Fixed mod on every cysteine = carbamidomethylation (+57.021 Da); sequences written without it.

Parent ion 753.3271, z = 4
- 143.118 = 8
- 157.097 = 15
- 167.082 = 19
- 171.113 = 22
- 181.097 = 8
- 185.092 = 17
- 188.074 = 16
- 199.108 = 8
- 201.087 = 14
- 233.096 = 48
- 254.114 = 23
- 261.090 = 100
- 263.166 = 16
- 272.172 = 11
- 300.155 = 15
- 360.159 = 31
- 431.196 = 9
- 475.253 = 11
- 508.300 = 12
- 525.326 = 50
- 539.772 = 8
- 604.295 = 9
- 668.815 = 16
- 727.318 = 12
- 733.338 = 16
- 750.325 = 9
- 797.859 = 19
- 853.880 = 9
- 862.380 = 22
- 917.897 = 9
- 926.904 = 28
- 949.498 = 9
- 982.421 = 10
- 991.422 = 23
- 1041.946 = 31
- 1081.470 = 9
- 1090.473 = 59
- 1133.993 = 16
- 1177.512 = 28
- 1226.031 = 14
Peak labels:
143.118  int. VA-CO
157.097  int. PS-CO
167.082  int. PS-H2O
171.113  int. VA
181.097  int. PT-H2O
185.092  int. PS
199.108  int. PT
201.087  int. AE
233.096  a2+
261.090  b2+
263.166  y4++
272.172  y2+
300.155  int. EVA
360.159  b3+
431.196  b4+
475.253  y8++
508.300  y4-NH3+
525.326  y4+
539.772  y9++
604.295  y10++
668.815  y11++
727.318  y18+++
733.338  y12++
797.859  y13++
862.380  y14++
917.897  y15-H2O++
926.904  y15++
949.498  y8+
982.421  y16-H2O++
991.422  y16++
1041.946  y17++
1081.470  y18-H2O++
1090.473  y18++
1133.993  y19++
1177.512  y20++
1226.031  y21++
Top hit: MEVAEPSSPTEEEEEEEEHSAEPRPR
Posterior probability: 0.99
Elemental formula: C122H188N34O53S
Calculated monoisotopic mass: 3009.2782 Da
Intensity explained: 93%
Bond coverage: 19 of 25
Precursor neutral mass: 3009.279 Da
Order not fixed by the main ion series: M1-E2, H19-E22, P23-R24, P25-R26

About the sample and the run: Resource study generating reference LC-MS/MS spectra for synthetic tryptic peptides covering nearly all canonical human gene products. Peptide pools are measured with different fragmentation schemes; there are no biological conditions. The sample: run type: standard. Ion dissociation was performed by HCD. Sample: chemically synthesised peptides.